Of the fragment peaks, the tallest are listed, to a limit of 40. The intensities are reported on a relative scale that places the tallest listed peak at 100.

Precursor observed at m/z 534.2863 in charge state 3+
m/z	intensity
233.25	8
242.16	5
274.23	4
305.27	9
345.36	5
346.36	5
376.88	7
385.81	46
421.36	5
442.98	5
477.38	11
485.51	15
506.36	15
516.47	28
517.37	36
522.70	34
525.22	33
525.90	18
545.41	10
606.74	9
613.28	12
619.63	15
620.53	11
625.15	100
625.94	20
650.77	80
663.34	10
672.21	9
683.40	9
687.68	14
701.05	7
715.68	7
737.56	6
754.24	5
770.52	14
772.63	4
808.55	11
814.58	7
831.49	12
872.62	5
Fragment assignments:
385.81: y7(2+)
770.52: y7
831.49: b8
545.41: y5
376.88: y7-H2O(2+)
345.36: y3
442.98: y8(2+)
242.16: b2
274.23: y2
Top hit: LQAFADANPQSIAVR
Probability correct: 90%
Modified residues: none
Precursor mass error: +0.1 ppm
Share of listed intensity explained: 16%
Organism: Staphylococcus aureus
Residues whose order the peaks leave open: L1-Q2, A3-A7, P9-Q10, S11-I12, V14-R15

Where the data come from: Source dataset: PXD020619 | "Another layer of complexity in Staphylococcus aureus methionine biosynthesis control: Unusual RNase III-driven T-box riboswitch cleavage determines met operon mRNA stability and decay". The sample derives from Staphylococcus aureus subsp. aureus str. Newman. Experimental condition: strain: Newman; material: cells; medium: chemically defined medium without methionine; treatment: methionine addition after methionine deprivation; dose: 10 mM methionine. Digested with trypsin. The fragment scans are low resolution (about ±0.5 m/z).